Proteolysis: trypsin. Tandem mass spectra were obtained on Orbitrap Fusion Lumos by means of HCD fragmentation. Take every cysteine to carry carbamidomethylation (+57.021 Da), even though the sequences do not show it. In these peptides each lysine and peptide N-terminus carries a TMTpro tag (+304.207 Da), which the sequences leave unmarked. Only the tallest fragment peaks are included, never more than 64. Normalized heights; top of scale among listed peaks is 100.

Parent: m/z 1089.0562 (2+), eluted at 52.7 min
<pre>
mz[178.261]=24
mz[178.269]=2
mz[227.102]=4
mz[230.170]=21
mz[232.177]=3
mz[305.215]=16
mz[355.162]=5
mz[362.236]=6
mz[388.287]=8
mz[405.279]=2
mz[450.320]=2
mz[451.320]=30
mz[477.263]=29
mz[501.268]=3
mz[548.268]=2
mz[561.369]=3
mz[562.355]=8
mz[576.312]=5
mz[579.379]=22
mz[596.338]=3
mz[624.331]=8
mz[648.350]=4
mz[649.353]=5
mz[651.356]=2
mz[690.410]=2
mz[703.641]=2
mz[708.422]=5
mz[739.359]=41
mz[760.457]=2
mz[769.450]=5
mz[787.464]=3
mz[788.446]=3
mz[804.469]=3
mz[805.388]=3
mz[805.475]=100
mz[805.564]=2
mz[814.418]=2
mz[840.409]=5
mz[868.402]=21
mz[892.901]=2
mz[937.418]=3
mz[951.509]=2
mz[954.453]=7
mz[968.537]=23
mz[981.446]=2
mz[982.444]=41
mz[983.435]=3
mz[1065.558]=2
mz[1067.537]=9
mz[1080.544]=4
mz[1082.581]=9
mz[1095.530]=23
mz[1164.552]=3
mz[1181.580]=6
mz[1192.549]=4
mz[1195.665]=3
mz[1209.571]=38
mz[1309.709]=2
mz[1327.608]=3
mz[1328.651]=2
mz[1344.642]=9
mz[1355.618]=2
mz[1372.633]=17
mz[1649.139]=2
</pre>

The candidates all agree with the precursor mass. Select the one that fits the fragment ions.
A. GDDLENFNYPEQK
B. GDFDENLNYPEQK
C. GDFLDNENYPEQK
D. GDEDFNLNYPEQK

Candidate B: GDFDENLNYPEQK.

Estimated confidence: 0.99
Ions assigned: y4 (805.475); b4 (739.359); b6 (982.444); b8 (1209.571); y1 (451.320); b2 (477.263); b7 (1095.530); y5 (968.537); y2 (579.379); b5 (868.402); b9 (1372.633); cleaved tag (305.215); y6 (1082.581); a9 (1344.642); a7 (1067.537); b3 (624.331); y2-NH3 (562.355); a6 (954.453); a8 (1181.580); b1 (362.236); internal PEQ (355.162); y3 (708.422); a5 (840.409); precursor-NH3++ (1080.544); internal PE (227.102); b8-NH3 (1192.549); y4-NH3 (788.446); y2-H2O (561.369); a3 (596.338); y7 (1195.665); y4-H2O (787.464); y8 (1309.709); y3-H2O (690.410); b9-NH3 (1355.618); y5-NH3 (951.509); y6-NH3 (1065.558)